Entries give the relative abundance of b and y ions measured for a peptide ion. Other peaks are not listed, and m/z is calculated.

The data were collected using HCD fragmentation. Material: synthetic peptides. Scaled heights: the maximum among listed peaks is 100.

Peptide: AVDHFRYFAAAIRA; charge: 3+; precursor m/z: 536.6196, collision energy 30
	719.373 | 100 "y12(2+)"
	661.859 | 59 "y11(2+)"
	593.330 | 36 "y10(2+)"
	572.352 | 16 "y6"
	501.314 | 15 "y5"
	171.113 | 13 "b2"
	554.272 | 11 "b9(2+)"
	430.277 | 9 "y4"
	518.754 | 8 "b8(2+)"
	519.796 | 7 "y9(2+)"
	363.688 | 6 "b6(2+)"
	768.907 | 6 "y13(2+)"
	445.219 | 5 "b7(2+)"
	423.199 | 4 "b4"
	589.791 | 4 "b10(2+)"
	286.140 | 3 "b3"
	359.240 | 3 "y3"
	625.309 | 3 "b11(2+)"
	882.483 | 3 "y8"
	681.851 | 2 "b12(2+)"
	889.432 | 1 "b7"

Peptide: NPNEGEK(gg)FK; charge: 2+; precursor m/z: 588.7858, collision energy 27
	531.764 | 100 "y8(2+)"
	722.383 | 31 "y5"
	851.426 | 23 "y6"
	965.469 | 21 "y7"
	212.103 | 13 "b2"
	483.238 | 12 "y7(2+)"
	294.181 | 9 "y2"
	147.113 | 8 "y1"
	455.188 | 8 "b4"
	536.319 | 7 "y3"
	665.362 | 4 "y4"
	326.146 | 3 "b3"
	1030.459 | 3 "b8"
	1062.521 | 3 "y8"
	641.253 | 2 "b6"
	883.390 | 2 "b7"
	426.217 | 1 "y6(2+)"

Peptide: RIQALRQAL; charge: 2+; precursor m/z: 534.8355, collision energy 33
	369.740 | 100 "b6(2+)"
	132.102 | 99 "y1"
	203.139 | 86 "y2"
	469.288 | 74 "b4"
	912.562 | 69 "y8"
	799.478 | 66 "y7"
	582.372 | 63 "b5"
	433.770 | 42 "b7(2+)"
	671.420 | 28 "y6"
	398.251 | 21 "b3"
	738.473 | 17 "b6"
	600.383 | 14 "y5"
	291.690 | 9 "b5(2+)"
	487.299 | 8 "y4"
	270.192 | 7 "b2"
	331.198 | 7 "y3"

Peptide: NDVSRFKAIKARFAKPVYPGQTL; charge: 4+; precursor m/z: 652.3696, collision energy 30
	233.150 | 100 "y2"
	792.110 | 64 "b21(3+)"
	132.102 | 56 "y1"
	698.065 | 53 "b18(3+)"
	825.792 | 27 "b22(3+)"
	615.851 | 25 "b11(2+)"
	749.423 | 24 "b20(3+)"
	515.282 | 20 "y5"
	230.077 | 17 "b2"
	587.345 | 14 "y16(3+)"
	1046.594 | 13 "b18(2+)"
	867.002 | 11 "b15(2+)"
	643.711 | 10 "b17(3+)"
	578.337 | 9 "b15(3+)"
	760.111 | 9 "y20(3+)"
	516.285 | 8 "b9(2+)"
	802.955 | 8 "b14(2+)"
	329.146 | 6 "b3"
	459.743 | 6 "b8(2+)"
	580.333 | 6 "b10(2+)"
	610.837 | 6 "y11(2+)"
	730.416 | 6 "b19(3+)"
	847.442 | 5 "b7"
	965.063 | 5 "b17(2+)"
	361.208 | 4 "y3"
	788.454 | 4 "y14(2+)"
	831.476 | 4 "y22(3+)"
	424.225 | 2 "b7(2+)"
	610.688 | 2 "b16(3+)"
	679.067 | 2 "y18(3+)"
	693.902 | 2 "b12(2+)"
	724.406 | 2 "y13(2+)"
	880.515 | 2 "y16(2+)"
	918.479 | 2 "b8"
	537.303 | 1 "y10(2+)"

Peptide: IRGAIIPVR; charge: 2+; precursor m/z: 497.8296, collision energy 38
	175.119 | 100 "y1"
	725.467 | 43 "y7"
	624.419 | 31 "b6"
	511.335 | 19 "b5"
	274.187 | 10 "y2"
	371.240 | 10 "y3"
	597.408 | 9 "y5"
	820.540 | 8 "b8"
	441.288 | 6 "y8(2+)"
	484.324 | 5 "y4"
	668.445 | 5 "y6"
	398.251 | 3 "b4"

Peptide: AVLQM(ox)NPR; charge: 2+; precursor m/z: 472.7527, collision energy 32
	661.309 | 100 "y5"
	533.250 | 77 "y4"
	774.393 | 75 "y6"
	171.113 | 72 "b2"
	387.700 | 45 "y6(2+)"
	272.172 | 29 "y2"
	331.158 | 27 "y5(2+)"
	386.215 | 25 "y3"
	175.119 | 19 "y1"
	284.197 | 10 "b3"

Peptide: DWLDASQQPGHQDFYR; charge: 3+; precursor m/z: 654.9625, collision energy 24
	831.387 | 100 "y14(2+)"
	774.845 | 98 "y13(2+)"
	302.114 | 77 "b2"
	717.331 | 33 "y12(2+)"
	1019.469 | 30 "y8"
	681.813 | 24 "y11(2+)"
	682.305 | 19 "b12(2+)"
	510.238 | 13 "y8(2+)"
	415.198 | 9 "b3"
	530.225 | 8 "b4"
	485.251 | 4 "y3"
	638.297 | 4 "y10(2+)"
	574.268 | 3 "y9(2+)"
	600.278 | 3 "y4"
	601.262 | 3 "b5"
	728.336 | 3 "y5"
	1147.528 | 3 "y9"
	175.119 | 2 "y1"
	922.417 | 2 "y7"
	338.182 | 1 "y2"
	865.395 | 1 "y6"

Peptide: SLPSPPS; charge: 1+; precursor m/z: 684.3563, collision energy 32
	300.155 | 100 "y3"
	203.103 | 11 "y2"
	484.240 | 11 "y5"
	387.187 | 3 "y4"
	579.314 | 3 "b6"
	201.123 | 2 "b2"
	298.176 | 2 "b3"
	482.261 | 1 "b5"

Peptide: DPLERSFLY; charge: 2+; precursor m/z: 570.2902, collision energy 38
	927.493 | 100 "y7"
	182.081 | 95 "y1"
	814.409 | 88 "y6"
	845.415 | 70 "b7"
	698.347 | 41 "b6"
	213.087 | 34 "b2"
	685.367 | 31 "y5"
	958.499 | 23 "b8"
	295.165 | 22 "y2"
	611.315 | 12 "b5"
	326.171 | 11 "b3"
	349.677 | 8 "b6(2+)"
	423.211 | 4 "b7(2+)"
	455.214 | 4 "b4"
	1024.546 | 4 "y8"
	306.161 | 2 "b5(2+)"
	512.777 | 2 "y8(2+)"

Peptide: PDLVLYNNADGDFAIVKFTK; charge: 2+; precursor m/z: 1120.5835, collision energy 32
	326.171 | 100 "b3"
	425.239 | 51 "b4"
	213.087 | 40 "b2"
	395.229 | 27 "y3"
	538.324 | 27 "b5"
	622.392 | 26 "y5"
	1125.630 | 26 "y10"
	523.324 | 25 "y4"
	1702.844 | 22 "y15"
	1539.780 | 19 "y14"
	1240.657 | 16 "y11"
	953.582 | 14 "y8"
	1425.737 | 13 "y13"
	701.387 | 12 "b6"
	1311.694 | 12 "y12"
	1815.928 | 11 "y16"
	248.160 | 9 "y2"
	735.476 | 9 "y6"
	147.113 | 5 "y1"

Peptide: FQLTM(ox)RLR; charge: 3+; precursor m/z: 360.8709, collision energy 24
	403.239 | 100 "y6(2+)"
	467.269 | 68 "y7(2+)"
	276.134 | 13 "b2"
	346.697 | 13 "y5(2+)"
	175.119 | 6 "y1"
	288.203 | 2 "y2"
	296.173 | 1 "y4(2+)"